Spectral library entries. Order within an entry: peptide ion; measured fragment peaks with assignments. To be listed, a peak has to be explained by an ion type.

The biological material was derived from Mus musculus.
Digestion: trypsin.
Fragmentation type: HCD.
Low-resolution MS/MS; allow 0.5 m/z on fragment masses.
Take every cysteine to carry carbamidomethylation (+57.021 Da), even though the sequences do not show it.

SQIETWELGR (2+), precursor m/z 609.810
159.1: 5 "imm. W"
175.2: 5 "y1"
188.2: 6 "a2"
199.1: 10 "b2-NH3"
214.1: 6 "y2-H2O"
216.1: 100 "b2"
232.2: 11 "y2"
312.3: 5 "b3-NH3"
329.2: 19 "b3"
345.2: 12 "y3"
456.2: 8 "y4-H2O"
458.2: 9 "b4"
474.3: 15 "y4"
502.3: 4 "y8++"
660.3: 28 "y5"
661.2: 6 "y5 iso1"
743.4: 4 "y6-H2O"
761.3: 48 "y6"
762.3: 18 "y6 iso1"
846.4: 12 "a7"
890.4: 72 "y7"
891.4: 25 "y7 iso1"
1003.5: 32 "y8"
1004.5: 11 "y8 iso1"
Match confidence: 99%

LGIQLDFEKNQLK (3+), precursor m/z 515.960
120.1: 4 "imm. F"
129.2: 7 "y1-H2O"
143.1: 15 "a2"
147.2: 8 "y1"
171.1: 18 "b2"
260.2: 3 "y2"
284.2: 4 "b3"
412.3: 4 "b4"
453.8: 33 "y7++"
567.7: 17 "y9++"
630.5: 11 "y5"
631.7: 46 "y10++"
679.8: 23 "y11-H2O++ or y11-NH3++"
688.3: 24 "y11++"
716.8: 100 "y12++"
759.4: 5 "y6"
906.5: 5 "y7"
907.5: 3 "y7 iso1"
Match confidence: 99%

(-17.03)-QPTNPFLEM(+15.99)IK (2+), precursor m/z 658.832
120.2: 4 "imm. F"
129.1: 5 "y1-H2O"
147.2: 13 "y1"
181.1: 7 "a2"
209.1: 13 "b2"
243.2: 7 "y2-NH3"
260.2: 5 "y2"
282.1: 4 "a3"
310.1: 7 "b3"
396.2: 14 "a4"
406.2: 6 "b4-H2O"
407.2: 16 "y3"
424.1: 28 "b4"
425.1: 7 "b4 iso1"
447.4: 36 "y7++"
518.2: 7 "y4-H2O"
521.2: 10 "b5"
536.2: 28 "y4"
537.2: 7 "y4 iso1"
631.3: 7 "y5-H2O"
649.3: 36 "y5"
668.3: 11 "b6"
796.4: 21 "y6"
797.4: 8 "y6 iso1"
875.4: 7 "y7-H2O"
893.4: 100 "y7"
894.4: 30 "y7 iso1"
Match confidence: 99%